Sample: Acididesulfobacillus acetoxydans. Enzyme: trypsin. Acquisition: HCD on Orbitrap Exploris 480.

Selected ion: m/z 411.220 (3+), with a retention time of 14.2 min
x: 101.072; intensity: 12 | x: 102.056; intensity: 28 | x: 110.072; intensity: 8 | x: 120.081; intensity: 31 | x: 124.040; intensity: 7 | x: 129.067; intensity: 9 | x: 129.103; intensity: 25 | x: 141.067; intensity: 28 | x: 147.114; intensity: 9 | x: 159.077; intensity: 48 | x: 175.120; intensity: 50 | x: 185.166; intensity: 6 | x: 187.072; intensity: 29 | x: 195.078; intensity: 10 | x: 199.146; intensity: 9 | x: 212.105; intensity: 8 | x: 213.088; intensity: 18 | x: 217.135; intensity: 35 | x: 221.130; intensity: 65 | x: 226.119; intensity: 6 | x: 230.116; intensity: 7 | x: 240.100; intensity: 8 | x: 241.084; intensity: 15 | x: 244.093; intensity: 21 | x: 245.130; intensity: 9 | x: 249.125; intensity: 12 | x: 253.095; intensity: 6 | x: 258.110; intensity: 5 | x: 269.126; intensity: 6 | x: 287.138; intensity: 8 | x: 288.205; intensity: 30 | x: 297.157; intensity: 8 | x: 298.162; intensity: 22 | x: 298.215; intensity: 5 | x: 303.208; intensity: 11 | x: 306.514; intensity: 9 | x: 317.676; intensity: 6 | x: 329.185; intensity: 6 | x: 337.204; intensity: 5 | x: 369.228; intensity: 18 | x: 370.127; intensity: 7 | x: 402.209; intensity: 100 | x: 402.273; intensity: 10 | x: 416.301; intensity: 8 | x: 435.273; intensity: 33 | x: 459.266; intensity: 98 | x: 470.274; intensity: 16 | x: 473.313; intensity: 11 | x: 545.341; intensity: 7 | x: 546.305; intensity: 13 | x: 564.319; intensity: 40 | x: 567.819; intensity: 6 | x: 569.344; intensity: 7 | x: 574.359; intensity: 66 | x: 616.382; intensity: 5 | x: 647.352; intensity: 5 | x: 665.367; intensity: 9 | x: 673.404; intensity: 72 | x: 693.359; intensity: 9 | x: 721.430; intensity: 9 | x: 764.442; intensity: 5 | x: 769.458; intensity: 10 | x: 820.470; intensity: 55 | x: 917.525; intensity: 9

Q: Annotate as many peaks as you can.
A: y1 (175.120) | y3 (416.301) | y4 (545.341) | y5 (616.382) | y6 (673.404) | y6(2+) (337.204) | y7 (820.470) | y8 (917.525) | y8(2+) (459.266) | b2 (187.072) | b3 (244.093) | a2 (159.077) | internal-GAP (226.119) | internal-EGA-18 (240.100) | internal-EGA (258.110) | E immonium (102.056) | F immonium (120.081)

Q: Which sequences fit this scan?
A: GEGAPFGAEIKR (98%)
Further peaks fit a co-eluting peptide: VLDHSLVTPPR (3+, m/z 411.91): y3 (369.228) | y4 (470.274) | y5 (569.344) | b6 (665.367) | y7 (769.458)